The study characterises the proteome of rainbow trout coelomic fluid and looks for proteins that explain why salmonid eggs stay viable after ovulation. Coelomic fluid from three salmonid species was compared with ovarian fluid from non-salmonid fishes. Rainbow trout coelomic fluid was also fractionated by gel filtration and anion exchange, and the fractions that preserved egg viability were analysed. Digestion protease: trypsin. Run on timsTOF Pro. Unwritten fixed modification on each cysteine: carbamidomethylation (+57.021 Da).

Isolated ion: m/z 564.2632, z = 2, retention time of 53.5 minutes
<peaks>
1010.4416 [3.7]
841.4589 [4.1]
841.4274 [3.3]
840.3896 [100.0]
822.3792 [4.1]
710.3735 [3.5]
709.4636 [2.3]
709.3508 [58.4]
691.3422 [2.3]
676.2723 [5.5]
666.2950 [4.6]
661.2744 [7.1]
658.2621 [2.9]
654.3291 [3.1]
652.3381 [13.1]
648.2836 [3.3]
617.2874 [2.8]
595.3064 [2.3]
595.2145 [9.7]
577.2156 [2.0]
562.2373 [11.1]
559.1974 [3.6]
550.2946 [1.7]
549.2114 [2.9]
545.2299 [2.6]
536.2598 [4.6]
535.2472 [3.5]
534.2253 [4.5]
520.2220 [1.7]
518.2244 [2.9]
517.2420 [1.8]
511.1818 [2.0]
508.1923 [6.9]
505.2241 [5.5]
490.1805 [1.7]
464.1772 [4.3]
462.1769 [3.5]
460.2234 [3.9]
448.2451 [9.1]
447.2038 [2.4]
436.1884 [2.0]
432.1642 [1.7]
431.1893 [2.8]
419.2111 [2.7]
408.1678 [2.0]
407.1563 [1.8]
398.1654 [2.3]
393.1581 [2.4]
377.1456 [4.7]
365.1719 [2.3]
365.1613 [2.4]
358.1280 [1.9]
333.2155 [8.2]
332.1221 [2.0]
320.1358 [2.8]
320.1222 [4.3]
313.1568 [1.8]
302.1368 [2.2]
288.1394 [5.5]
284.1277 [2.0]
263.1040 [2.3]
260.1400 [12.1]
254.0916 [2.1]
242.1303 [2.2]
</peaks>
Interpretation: TWMGGFDSVK (99%)
Chemical formula: C51H74N12O15S
Calculated mass: 1126.5117 Da
Explained intensity: 59%
Protein: Galactose-specific lectin nattectin-like (LOC116046602, A0A8C9ZGG0)
Residues: 103-112
Order taken from the database: T1-W2, S8-K10
Ions assigned: {"a2": 260.1400, "int FD": 263.1040, "int DSV-H2O": 284.1277, "b2": 288.1394, "int DSV": 302.1368, "y3": 333.2155, "int GGFD": 377.1456, "int GFDS": 407.1563, "y4": 448.2451, "y9-NH3²⁺": 505.2241, "y5": 595.3064, "y6": 652.3381, "y7-H2O": 691.3422, "y7": 709.3508, "y8-H2O": 822.3792, "y8": 840.3896}